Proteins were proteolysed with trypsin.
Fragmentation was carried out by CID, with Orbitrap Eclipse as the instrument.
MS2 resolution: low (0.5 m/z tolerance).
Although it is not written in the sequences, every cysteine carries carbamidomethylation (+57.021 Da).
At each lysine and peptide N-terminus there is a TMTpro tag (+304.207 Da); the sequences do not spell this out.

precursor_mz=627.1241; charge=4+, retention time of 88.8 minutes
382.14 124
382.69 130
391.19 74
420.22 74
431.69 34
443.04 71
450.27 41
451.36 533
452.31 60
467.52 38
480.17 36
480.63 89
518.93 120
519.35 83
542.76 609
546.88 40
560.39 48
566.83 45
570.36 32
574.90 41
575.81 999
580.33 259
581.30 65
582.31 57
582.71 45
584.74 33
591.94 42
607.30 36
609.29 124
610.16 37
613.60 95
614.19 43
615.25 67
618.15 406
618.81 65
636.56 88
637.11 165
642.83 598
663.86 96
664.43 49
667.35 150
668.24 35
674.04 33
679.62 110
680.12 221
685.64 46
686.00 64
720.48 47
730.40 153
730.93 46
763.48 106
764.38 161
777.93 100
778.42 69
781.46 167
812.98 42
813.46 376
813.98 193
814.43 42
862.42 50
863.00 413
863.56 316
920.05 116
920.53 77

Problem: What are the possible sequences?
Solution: KEIIAYLDAVNSEK, probability 99%

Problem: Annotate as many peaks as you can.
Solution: {"y1": 451.36, "y1 isotope": 452.31, "y2": 580.33, "y2 isotope": 581.30, "y3": 667.35, "y3 isotope": 668.24, "b7^2+": 720.48, "y4-NH3 or y11^2+": 764.38, "b8^2+": 777.93, "y4": 781.46, "b9^2+": 813.46, "b10^2+": 863.00, "b11^2+": 920.05}

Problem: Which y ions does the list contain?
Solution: y1, y2, y3 and y4.

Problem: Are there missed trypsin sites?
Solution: 1, located after K1.